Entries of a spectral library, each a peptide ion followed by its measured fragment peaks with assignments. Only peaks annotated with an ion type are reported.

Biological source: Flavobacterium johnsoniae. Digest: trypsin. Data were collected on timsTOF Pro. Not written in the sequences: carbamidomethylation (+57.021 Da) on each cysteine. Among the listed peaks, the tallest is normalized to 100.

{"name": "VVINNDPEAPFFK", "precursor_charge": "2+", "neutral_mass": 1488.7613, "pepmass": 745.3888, "mz_values": [312.23, 426.27, 457.21, 523.29, 532.76, 538.30, 609.33, 638.31, 646.32, 655.33, 736.88, 835.43, 881.44, 935.45, 950.46, 1064.51, 1178.56, 1179.55, 1291.64, 1292.65, 1489.76], "intensity_values": [6, 10, 22, 6, 6, 100, 13, 16, 64, 26, 9, 100, 7, 24, 7, 10, 27, 17, 12, 17, 47], "annotation": ["b3", "b4", "INND internal", "b5-NH3", "y9^2+", "y4", "y5", "b6-NH3", "y11^2+", "b6", "precursor-NH3^2+", "y7", "b8", "b9-NH3", "y8", "y9", "y10", "b11-NH3", "y11", "y11 iso1", "precursor"]}
Estimated confidence: 0.99

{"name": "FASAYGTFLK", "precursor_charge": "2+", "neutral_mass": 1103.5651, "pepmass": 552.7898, "mz_values": [407.27, 540.24, 543.77, 728.40, 782.42, 799.43, 827.36, 886.47, 957.51], "intensity_values": [17, 11, 8, 31, 8, 47, 13, 100, 19], "annotation": ["y3", "b5", "precursor-H2O^2+", "y6", "y7-NH3", "y7", "b8-H2O", "y8", "y9"]}
Estimated confidence: 0.99

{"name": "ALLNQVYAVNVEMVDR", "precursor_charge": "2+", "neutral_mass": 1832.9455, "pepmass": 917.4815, "mz_values": [395.23, 412.25, 520.26, 540.32, 649.30, 785.40, 862.40, 873.48, 955.51, 1032.52, 1195.57, 1422.71], "intensity_values": [27, 21, 22, 73, 100, 21, 27, 40, 24, 66, 84, 23], "annotation": ["b4-NH3", "b4", "y4", "b5", "y5", "b7-NH3", "y7", "b8", "b9-NH3", "y9", "y10", "y12"]}
Estimated confidence: 0.99